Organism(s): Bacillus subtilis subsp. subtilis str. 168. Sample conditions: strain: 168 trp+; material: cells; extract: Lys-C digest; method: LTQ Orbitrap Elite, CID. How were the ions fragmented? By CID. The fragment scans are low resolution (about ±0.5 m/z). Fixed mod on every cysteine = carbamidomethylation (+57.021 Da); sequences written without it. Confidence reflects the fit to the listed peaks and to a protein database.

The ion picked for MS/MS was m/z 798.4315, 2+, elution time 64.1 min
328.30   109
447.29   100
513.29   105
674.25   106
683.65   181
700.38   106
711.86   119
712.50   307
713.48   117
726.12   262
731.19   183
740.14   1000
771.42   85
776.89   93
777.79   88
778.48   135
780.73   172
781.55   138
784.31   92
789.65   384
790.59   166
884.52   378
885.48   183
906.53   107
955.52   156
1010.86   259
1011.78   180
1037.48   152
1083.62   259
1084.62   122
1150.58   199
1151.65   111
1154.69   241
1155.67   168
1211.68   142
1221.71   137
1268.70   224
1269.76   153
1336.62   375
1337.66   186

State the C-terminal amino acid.
The residue is valine (V).

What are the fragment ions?
328.30 = y3, 513.29 = y6, 683.65 = b14 2+, 700.38 = b6, 712.50 = y8, 713.48 = y8 13C, 740.14 = b15 2+, 771.42 = b7, 789.65 = prec-H2O 2+, 884.52 = b8, 885.48 = b8 13C, 955.52 = b9, 1083.62 = b10, 1084.62 = b10 13C, 1154.69 = b11, 1155.67 = b11 13C, 1211.68 = b12, 1268.70 = b13, 1269.76 = b13 13C

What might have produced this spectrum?
KFAHTDAIAQAGGPLV (confident, 99%)